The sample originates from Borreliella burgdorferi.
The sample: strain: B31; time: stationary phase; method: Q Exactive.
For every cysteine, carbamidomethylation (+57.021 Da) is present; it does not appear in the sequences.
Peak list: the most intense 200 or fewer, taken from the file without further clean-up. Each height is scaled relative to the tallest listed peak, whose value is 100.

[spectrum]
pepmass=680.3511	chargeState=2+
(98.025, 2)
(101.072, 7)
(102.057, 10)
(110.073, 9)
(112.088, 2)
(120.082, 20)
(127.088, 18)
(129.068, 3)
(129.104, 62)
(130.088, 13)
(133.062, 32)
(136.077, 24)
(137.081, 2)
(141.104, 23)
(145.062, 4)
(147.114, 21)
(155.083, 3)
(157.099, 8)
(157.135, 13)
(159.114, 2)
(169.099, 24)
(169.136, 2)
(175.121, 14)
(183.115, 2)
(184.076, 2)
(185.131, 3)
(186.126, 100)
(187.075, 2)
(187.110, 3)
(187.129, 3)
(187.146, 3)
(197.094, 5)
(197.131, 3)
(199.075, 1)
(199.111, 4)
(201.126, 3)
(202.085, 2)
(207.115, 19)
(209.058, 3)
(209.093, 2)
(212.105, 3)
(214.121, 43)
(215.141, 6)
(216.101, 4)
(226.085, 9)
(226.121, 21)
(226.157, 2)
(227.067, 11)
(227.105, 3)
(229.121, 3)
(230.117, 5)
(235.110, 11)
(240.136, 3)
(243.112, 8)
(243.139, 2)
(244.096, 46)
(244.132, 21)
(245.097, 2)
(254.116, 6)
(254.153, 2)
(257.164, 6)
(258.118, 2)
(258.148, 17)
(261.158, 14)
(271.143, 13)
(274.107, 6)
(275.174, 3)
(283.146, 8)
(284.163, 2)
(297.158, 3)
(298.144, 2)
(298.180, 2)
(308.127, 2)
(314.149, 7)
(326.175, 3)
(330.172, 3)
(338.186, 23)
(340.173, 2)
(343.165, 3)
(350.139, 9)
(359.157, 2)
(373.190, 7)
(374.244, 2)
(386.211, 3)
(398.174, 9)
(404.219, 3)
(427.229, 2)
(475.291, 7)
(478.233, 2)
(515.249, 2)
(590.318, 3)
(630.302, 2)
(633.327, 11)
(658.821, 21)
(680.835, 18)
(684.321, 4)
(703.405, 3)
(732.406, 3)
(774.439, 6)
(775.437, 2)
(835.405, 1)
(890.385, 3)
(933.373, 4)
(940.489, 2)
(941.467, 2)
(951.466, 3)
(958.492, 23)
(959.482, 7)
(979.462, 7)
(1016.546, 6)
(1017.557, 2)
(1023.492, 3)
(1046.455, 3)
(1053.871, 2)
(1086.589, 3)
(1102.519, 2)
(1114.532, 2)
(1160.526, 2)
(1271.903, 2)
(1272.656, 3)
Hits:
#1 DQVNQALDTINK isolated at M+1, 85%
PTMs: none; Elemental formula: C56H95N17O22; Matched intensity: 24%; Cleavages seen: 9 of 11; Residues the ladder does not order: D1-Q2, N4-Q5
Fragment assignments:
101.07	imm(Q)
129.10	y1-H2O
130.09	y1-NH3
147.11	y1
216.10	a2
226.09	b2-H2O
227.07	b2-NH3
244.10	b2
244.13	y2-NH3
245.10	b2 isotope
261.16	y2
343.17	b3
374.24	y3
475.29	y4
590.32	y5
703.41	y6
774.44	y7
775.44	y7 isotope
1016.55	y9
1017.56	y9 isotope